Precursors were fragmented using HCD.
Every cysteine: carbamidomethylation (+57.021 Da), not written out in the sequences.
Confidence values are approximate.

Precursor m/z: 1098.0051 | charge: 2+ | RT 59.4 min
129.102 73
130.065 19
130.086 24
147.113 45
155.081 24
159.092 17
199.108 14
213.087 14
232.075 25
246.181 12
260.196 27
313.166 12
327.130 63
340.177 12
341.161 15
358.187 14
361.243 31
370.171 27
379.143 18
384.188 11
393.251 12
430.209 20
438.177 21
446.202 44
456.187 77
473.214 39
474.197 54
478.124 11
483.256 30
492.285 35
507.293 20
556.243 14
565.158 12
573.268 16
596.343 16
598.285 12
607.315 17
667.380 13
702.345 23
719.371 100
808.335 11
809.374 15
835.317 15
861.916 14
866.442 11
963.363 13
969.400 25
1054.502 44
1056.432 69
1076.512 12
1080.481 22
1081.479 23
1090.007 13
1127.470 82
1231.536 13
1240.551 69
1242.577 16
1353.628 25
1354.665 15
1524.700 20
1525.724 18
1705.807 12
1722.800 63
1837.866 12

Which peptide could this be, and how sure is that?
[Carbamyl]-KWDPTGNLLASCSDDMTLK
Probability: 0.99

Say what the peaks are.
- 1127.470: y10
- 456.187: b3-NH3
- 129.102: y1-H2O
- 1056.432: y9
- 1240.551: y11
- 1722.800: y16
- 147.113: y1
- 473.214: b3
- 492.285: y4
- 361.243: y3
- 483.256: internal PTGNL
- 370.171: internal PTGN
- 260.196: y2
- 1353.628: y12
- 969.400: y8
- 130.086: y1-NH3
- 1524.700: y14
- 607.315: y5
- 159.092: W immonium
- 596.343: internal PTGNLL
- 809.374: y7
- 341.161: b2-NH3
- 358.187: b2
- 213.087: internal DP
- 199.108: internal PT
- 340.177: b2-H2O
- 478.124: internal CSDD

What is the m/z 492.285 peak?
Ion: y4. m/z: 492.285. Corresponds to the last 4 residues (MTLK), charge 1+.